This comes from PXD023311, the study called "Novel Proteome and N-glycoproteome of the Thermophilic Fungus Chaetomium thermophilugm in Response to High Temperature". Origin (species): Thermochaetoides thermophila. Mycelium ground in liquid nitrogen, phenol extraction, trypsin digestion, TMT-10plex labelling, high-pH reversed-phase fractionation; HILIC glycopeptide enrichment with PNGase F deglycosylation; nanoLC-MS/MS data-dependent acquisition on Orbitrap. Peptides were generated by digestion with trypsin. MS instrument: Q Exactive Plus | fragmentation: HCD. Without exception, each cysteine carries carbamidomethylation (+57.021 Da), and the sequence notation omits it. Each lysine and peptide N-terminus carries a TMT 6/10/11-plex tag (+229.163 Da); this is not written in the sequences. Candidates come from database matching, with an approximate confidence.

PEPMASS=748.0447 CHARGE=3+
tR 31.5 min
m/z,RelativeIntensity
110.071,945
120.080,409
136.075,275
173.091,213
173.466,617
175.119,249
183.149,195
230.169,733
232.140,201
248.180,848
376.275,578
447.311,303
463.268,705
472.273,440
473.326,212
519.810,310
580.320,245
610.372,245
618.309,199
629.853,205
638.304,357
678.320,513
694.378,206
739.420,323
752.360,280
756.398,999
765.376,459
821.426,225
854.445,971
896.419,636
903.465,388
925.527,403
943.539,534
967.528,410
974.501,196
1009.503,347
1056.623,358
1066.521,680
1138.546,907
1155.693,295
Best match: DCLFMLEHIDEYAK (confidence 99%)
Elemental formula: C95[13C]8H158N20[15N]2O29S2; Calculated monoisotopic mass: 2241.1216 Da; Mass error: -4.1 ppm; Bond coverage: 11 of 13; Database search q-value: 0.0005; Protein match: Aldehyde dehydrogenase (CTHT_0045070, G0S999); Residues: 80-93; Species: Chaetomium thermophilum; Measured neutral mass: 2241.112 Da
Matched peaks: Imm-H = 110.071; Imm-F = 120.080; Imm-Y = 136.075; cleaved tag = 230.169; y1 = 376.275; y2 = 447.311; y3 = 610.372; b3 = 618.309; b8++ = 638.304; y4 = 739.420; b10++ = 752.360; b4 = 765.376; y5 = 854.445; b5 = 896.419; y6 = 967.528; b6 = 1009.503; b7 = 1138.546